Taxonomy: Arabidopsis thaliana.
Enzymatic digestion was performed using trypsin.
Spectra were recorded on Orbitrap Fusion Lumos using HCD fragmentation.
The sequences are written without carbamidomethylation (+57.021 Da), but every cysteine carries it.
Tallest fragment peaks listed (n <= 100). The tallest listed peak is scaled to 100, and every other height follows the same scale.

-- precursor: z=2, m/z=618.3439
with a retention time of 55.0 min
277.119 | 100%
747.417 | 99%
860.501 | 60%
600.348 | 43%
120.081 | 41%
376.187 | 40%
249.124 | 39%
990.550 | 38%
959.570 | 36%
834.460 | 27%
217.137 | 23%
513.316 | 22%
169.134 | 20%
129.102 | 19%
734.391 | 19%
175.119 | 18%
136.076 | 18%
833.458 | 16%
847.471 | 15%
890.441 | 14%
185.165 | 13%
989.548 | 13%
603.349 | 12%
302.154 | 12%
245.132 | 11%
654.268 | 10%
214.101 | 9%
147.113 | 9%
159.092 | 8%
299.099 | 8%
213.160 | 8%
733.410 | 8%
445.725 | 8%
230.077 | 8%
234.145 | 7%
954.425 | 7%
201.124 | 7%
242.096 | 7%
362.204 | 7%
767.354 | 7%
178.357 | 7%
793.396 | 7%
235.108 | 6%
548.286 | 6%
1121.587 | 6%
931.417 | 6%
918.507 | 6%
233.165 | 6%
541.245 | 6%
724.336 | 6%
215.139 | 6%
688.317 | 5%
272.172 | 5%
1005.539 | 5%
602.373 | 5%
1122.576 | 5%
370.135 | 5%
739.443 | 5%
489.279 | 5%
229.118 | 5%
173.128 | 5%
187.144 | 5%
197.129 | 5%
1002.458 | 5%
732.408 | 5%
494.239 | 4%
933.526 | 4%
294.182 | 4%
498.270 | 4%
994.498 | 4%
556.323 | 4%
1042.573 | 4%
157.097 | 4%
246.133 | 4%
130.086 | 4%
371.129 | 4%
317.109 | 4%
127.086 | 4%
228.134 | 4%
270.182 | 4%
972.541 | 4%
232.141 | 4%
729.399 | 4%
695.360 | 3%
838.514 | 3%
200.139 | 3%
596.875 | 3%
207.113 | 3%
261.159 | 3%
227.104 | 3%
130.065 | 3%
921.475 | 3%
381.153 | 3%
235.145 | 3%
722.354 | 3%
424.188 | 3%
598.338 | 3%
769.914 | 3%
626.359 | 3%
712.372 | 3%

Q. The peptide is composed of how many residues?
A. The peptide is 11 residues long.

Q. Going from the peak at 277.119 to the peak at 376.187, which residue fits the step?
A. A gap of 99.068 fits valine (V), residue mass 99.068.

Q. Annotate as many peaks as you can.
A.
mz,ion
120.081,imm F
175.119,y1+
185.165,internal-VI-CO
201.124,internal-EV-CO
207.113,internal-FS-CO
213.160,internal-VI
229.118,internal-EV
232.141,y2+
233.165,internal-IF-CO
235.108,internal-FS
249.124,a2+
261.159,internal-IF
277.119,b2+
376.187,b3+
513.316,y5+
600.348,y6+
747.417,y7+
860.501,y8+
959.570,y9+

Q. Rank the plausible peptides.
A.
1. FEVIFSPALGR (firm, 99%)

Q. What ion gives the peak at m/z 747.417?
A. The ion y7+ accounts for m/z 747.417: the last 7 residues (FSPALGR), charge 1+.

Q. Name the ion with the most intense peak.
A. The peak at m/z 277.119 is assigned to b2+, which represents the first 2 residues (FE), charge 1+.